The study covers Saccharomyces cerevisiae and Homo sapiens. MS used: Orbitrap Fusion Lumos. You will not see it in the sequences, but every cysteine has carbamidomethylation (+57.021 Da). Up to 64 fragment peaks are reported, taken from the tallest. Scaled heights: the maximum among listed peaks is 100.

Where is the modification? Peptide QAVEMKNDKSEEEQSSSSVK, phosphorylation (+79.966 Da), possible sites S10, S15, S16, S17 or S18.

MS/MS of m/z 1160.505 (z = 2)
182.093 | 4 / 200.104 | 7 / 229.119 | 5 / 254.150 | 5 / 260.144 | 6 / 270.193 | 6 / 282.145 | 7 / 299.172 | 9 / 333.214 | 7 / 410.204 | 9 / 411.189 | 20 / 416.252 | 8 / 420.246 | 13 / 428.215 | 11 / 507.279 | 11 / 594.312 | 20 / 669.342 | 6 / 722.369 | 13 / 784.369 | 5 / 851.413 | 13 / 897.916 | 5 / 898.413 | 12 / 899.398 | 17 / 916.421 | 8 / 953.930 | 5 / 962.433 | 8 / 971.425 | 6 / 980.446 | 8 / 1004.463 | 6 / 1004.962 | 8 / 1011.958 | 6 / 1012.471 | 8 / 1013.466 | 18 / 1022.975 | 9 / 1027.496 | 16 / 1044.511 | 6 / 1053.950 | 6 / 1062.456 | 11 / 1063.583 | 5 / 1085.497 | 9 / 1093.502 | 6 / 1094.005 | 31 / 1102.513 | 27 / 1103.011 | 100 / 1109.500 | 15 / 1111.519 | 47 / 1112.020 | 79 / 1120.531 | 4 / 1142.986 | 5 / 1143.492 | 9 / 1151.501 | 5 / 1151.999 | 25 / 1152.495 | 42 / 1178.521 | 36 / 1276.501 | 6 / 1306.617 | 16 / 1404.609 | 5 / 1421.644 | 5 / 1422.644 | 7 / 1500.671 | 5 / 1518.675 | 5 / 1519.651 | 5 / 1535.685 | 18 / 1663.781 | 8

So it is S10: QAVEMKNDKS(+79.97)EEEQSSSSVK. A modification at S10 accounts for y6 at 594.312, y8 at 851.413 and y10 at 1109.500, whereas one at S15 does not. Agreement with y6 at 594.312, y8 at 851.413 and y10 at 1109.500 is found for S10 but not for S16. What is seen for y6 at 594.312, y8 at 851.413 and y10 at 1109.500 fits S10 and does not fit S17.

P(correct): 0.99
Labelled peaks: y3 (333.21), y4 (420.25), y5 (507.28), y6 (594.31), y7 (722.37), y8 (851.41), y10 (1109.50), y11 (1276.50), b2 (200.10), b3 (299.17), b4 (428.22), b8 (916.42), b9 (1044.51), y11-H3PO4 (1178.52), y12-H3PO4 (1306.62), y13-H3PO4 (1421.64), y14-H3PO4 (1535.69), y15-H3PO4 (1663.78), y16-H3PO4++ (897.92), b2-H2O (182.09), b3-NH3 (282.15), b4-H2O (410.20), b4-NH3 (411.19), b6-H2O (669.34), b7-NH3 (784.37), b8-H2O (898.41), b8-NH3 (899.40), b9-NH3 (1027.50), b13-H3PO4 (1500.67), parent-H3PO4++ (1111.52), parent-H2O++ (1151.50), parent-NH3++ (1152.00), int VE (229.12), int MK (260.14), parent-H3PO4++ isotope (1112.02), parent-NH3++ isotope (1152.50), y13-H3PO4 isotope (1422.64)